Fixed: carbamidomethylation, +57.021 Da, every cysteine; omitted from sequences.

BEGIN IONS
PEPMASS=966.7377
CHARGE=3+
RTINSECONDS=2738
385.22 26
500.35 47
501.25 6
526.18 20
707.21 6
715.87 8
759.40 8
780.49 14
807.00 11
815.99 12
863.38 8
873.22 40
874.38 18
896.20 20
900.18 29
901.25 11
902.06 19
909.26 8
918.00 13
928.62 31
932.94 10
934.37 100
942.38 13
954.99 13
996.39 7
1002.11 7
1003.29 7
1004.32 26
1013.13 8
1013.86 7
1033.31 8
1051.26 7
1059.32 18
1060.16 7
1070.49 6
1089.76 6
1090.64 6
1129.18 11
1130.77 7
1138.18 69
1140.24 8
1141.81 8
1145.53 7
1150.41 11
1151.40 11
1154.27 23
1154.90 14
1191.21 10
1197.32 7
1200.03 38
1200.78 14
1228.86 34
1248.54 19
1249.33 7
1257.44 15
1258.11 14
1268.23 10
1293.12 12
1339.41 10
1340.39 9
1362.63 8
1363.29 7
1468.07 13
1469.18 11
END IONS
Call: ALEET[+79.9663]PPDS[+79.9663]PAAEQENSVNCVDPLR (99%)
Modifications: phosphorylation on T5 and phosphorylation on S9
Molecular formula: C113H182N32O51P2S
Calculated monoisotopic mass: 2897.1828 Da
Protein's organism: Mus musculus
Residues the ladder does not order: A1-E3, P7-S9, Q14-E15, S17-V18, P23-L24
Peak annotations:
* 934.37 = parent-H3PO4+++
* 1138.18 = y20++
* 500.35 = y4+
* 873.22 = y7+
* 1200.03 = b21++
* 1228.86 = y21++
* 900.18 = y16++
* 385.22 = y3+
* 1004.32 = b18-H2O++
* 526.18 = b5-H3PO4+
* 1248.54 = b22-H2O++
* 874.38 = y7+ isotope
* 1059.32 = y9+
* 1257.44 = b22++
* 780.49 = y13++
* 815.99 = y14++
* 1293.12 = y22++
* 1150.41 = b20++
* 1268.23 = b11+
* 1339.41 = b12+
* 1340.39 = b12+ isotope
* 863.38 = b15++
* 1362.63 = b24++
* 759.40 = y6+
* 715.87 = y12++
* 1013.13 = b18++
* 1197.32 = b10+
* 1002.11 = b9-H3PO4+
* 1060.16 = y9+ isotope
* 1089.76 = y19++
* 1070.49 = b19++
* 501.25 = y4+ isotope

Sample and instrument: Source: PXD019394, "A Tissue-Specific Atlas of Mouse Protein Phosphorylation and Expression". Source species: Mus musculus. Experimental condition: run type: fraction series; material: testis; extract: phosphopeptides, SCX-IMAC enrichment; fraction: 2. Cleaved with trypsin. Tandem mass spectra were obtained on LTQ Orbitrap by means of CID fragmentation. Low-resolution MS/MS; allow 0.5 m/z on fragment masses.